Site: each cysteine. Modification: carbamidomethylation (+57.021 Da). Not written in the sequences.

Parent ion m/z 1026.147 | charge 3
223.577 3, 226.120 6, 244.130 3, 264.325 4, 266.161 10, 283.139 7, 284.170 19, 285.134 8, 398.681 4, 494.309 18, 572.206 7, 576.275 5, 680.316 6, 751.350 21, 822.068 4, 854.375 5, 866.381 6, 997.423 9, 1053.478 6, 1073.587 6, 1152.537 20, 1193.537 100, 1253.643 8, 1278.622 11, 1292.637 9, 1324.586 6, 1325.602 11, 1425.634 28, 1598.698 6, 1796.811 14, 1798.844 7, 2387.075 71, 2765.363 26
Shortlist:
1. NADKFYDQAVKAGATATMPVMDAFWGDR (90%)
Modifications: none | Backbone bonds with an ion: 12 of 27 | Taxon: Nitrososphaera viennensis | Residues whose order the peaks leave open: N1-F5, Y6-D7, Q8-A9, A12-A16, P19-V20, F24-R28
Interpreted peaks: 244.130 = int. DK, 576.275 = b5, 680.316 = y5, 751.350 = y6, 854.375 = b7, 866.381 = y7, 997.423 = y8, 1053.478 = b9, 1152.537 = b10, 1193.537 = y10, 1324.586 = y11, 1425.634 = y12, 1796.811 = y17

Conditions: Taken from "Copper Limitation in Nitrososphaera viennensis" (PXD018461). The sample was prepared from Nitrososphaera viennensis EN76. The sample: strain: EN76; material: cells; treatment: copper limitation (TETA chelator); time: 13 days; extract: TRIzol protein extract. Digest: trypsin. The mass spectrometer was Q Exactive Plus. These are deconvoluted peaks, so an ion of higher charge, the precursor included, can appear at its 1+ m/z.